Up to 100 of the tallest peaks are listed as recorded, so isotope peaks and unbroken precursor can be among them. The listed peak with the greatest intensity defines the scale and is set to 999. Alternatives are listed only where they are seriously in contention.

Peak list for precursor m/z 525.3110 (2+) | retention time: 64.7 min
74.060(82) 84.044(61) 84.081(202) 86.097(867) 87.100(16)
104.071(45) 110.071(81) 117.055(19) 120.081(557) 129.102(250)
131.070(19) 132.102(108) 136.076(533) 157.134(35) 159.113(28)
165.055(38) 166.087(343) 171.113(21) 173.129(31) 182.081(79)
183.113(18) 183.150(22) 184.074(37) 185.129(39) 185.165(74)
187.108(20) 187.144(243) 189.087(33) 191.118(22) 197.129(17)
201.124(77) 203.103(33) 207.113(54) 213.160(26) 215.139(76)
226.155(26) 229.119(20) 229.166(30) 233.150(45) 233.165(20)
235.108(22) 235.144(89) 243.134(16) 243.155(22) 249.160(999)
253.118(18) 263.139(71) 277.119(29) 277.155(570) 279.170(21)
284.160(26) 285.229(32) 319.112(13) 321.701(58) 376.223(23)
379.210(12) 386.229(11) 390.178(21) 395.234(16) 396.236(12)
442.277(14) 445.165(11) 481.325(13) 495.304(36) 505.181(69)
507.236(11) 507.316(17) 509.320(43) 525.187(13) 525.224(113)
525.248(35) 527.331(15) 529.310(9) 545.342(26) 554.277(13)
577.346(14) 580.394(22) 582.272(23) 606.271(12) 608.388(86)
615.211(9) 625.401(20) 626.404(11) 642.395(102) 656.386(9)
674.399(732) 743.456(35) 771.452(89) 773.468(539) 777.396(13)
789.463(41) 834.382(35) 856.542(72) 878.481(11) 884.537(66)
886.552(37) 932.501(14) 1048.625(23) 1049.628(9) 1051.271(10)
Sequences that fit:
1) YIVPRAAIF | secure
Precursor error: +0.5 ppm; Explained intensity: 65%; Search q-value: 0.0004; Protein: Solute carrier family 12 member 6 (SLC12A6, Q9UHW9); Position in protein: 294-302; Observed mass: 1048.607 Da; Residues the ladder does not order: R5-A7
Ion assignments: 86.097 (immonium L/I) | 87.100 (immonium L/I isotope) | 120.081 (immonium F) | 136.076 (immonium Y) | 157.134 (AI-CO internal) | 166.087 (y1) | 185.129 (AI internal) | 185.165 (IV-CO internal) | 197.129 (VP internal) | 213.160 (IV internal) | 249.160 (a2) | 277.155 (b2) | 279.170 (y2) | 376.223 (b3) | 386.229 (b7^2+) | 396.236 (PRAA internal) | 509.320 (PRAAI internal) | 577.346 (y5) | 674.399 (y6) | 743.456 (a7) | 771.452 (b7) | 773.468 (y7) | 856.542 (a8) | 884.537 (b8) | 886.552 (y8)

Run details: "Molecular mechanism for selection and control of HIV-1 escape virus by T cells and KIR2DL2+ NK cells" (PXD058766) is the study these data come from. Organisms in this study: Homo sapiens and Human immunodeficiency virus 1. HLA class I-peptide complexes immunoprecipitated with W6/32 from infected cells, acid-eluted, RP-HPLC pre-fractionated into odd/even pools; nanoLC C18 60 min gradient, Q Exactive HF-X DDA, HCD. Conditions of this sample: strain: CD4.221-C*12:02; material: B lymphoblastoid cells; treatment: HIV-1 NL4-3 PolV472A infection; genotype: virus Pol V472A mutant; time: 3 days post infection; extract: HLA class I peptides (W6/32 immunoprecipitation); fraction: even fraction pool. No protease digestion was performed before the peptides were measured.